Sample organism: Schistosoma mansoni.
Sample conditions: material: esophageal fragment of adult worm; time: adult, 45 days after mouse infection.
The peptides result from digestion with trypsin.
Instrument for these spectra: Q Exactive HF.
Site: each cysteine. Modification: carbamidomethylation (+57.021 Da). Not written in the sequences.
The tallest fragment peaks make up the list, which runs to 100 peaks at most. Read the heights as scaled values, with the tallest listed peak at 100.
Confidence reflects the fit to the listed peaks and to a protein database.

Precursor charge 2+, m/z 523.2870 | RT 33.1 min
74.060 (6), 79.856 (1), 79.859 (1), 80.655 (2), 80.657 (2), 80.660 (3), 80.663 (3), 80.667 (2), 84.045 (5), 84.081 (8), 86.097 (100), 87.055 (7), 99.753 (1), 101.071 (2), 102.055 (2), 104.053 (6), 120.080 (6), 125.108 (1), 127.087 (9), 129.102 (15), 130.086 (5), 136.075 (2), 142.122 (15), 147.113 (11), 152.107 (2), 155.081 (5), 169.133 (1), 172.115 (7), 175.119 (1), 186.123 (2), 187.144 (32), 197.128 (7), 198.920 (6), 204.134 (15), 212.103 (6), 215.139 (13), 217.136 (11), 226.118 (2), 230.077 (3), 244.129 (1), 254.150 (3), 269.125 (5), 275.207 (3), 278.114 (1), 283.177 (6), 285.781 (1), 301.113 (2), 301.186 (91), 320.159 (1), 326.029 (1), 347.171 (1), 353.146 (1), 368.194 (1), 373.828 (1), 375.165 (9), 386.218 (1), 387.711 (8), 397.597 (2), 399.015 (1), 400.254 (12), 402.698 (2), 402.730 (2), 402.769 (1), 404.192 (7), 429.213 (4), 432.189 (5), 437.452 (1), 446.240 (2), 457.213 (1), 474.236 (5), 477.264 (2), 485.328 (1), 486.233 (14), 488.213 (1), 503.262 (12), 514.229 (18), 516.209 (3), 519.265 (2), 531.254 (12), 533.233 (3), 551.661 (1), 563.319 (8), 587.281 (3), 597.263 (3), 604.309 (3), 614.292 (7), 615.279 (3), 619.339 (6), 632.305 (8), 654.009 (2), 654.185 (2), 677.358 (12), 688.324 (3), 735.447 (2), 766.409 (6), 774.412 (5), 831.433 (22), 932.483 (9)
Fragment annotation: 147.11 y1 +K | 204.13 y2 +G | 301.19 y3 +P | 400.25 y4 +V | 563.32 y5 +Y | 677.36 y6 +N | 774.41 y7 +P | 387.71 y7 2+ | 831.43 y8 +G | 932.48 y9 +T | 215.14 b2 +IT | 129.10 y1-H2O | 130.09 y1-NH3 | 186.12 y2-H2O | 283.18 y3-H2O | 197.13 b2-H2O | 254.15 b3-H2O | 187.14 a2 | 127.09 GP-CO internal | 155.08 GP internal | 212.10 PN internal | 269.13 GPN internal | 278.11 NY internal | 375.17 PNY internal | 432.19 GPNY internal | 474.24 PNYV internal | 74.06 imm. T | 84.08 imm. K-NH3 | 86.10 imm. L/I | 87.06 imm. N | 136.08 imm. Y
Possible peptides:
#1 ITGPNYVPGK [99%]
Molecular formula: C48H76N12O14
Mass error: -0.9 ppm
Protein match: Tr-type G domain-containing protein (A0A5K4F8X9)
Residues: 421-430
Neutral mass: 1044.559 Da